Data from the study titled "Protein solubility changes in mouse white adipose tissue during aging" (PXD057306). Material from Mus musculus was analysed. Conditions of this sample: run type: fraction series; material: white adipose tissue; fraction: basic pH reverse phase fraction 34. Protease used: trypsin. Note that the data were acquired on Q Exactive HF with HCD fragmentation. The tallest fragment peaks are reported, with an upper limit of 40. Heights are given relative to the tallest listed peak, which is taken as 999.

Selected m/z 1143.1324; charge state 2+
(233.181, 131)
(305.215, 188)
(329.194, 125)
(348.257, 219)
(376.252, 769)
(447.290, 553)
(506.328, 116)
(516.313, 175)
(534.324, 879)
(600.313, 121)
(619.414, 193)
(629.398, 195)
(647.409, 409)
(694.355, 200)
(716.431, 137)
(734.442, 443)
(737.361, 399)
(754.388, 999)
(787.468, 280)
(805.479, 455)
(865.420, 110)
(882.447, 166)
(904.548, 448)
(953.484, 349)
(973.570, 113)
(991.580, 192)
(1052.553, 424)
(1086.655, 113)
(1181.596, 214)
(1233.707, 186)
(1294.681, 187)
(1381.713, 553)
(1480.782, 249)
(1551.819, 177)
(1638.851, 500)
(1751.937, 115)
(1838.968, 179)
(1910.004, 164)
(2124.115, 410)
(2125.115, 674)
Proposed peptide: (+304.21)-AASISAVSLEVAQPGPSSGPR
Match probability: 0.99
PTMs: a TMTpro tag on the N-terminus | Chemical formula: C92[13C]7H166N26[15N]2O33 | Monoisotopic mass: 2284.2348 Da | Error: +6.8 ppm | Cleavages seen: 15 of 20 | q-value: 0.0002 | Source protein: Basement membrane-specific heparan sulfate proteoglycan core protein (Hspg2, E9PZ16) | Protein's organism: Mus musculus | Residues whose order the peaks leave open: P14-G15, P16-S18, G19-R21
What each peak is: 329.194 is y3 | 600.313 is y6 | 754.388 is y8 | 882.447 is y9 | 953.484 is y10 | 1052.553 is y11 | 1181.596 is y12 | 1294.681 is y13 | 1381.713 is y14 | 1480.782 is y15 | 1551.819 is y16 | 1638.851 is y17 | 1751.937 is y18 | 1838.968 is y19 | 1910.004 is y20 | 376.252 is b1 | 447.290 is b2 | 534.324 is b3 | 647.409 is b4 | 734.442 is b5 | 805.479 is b6 | 904.548 is b7 | 991.580 is b8 | 1233.707 is b10 | 737.361 is y8-NH3 | 865.420 is y9-NH3 | 516.313 is b3-H2O | 629.398 is b4-H2O | 716.431 is b5-H2O | 787.468 is b6-H2O | 973.570 is b8-H2O | 1086.655 is b9-H2O | 348.257 is a1 | 506.328 is a3 | 619.414 is a4 | 305.215 is cleaved tag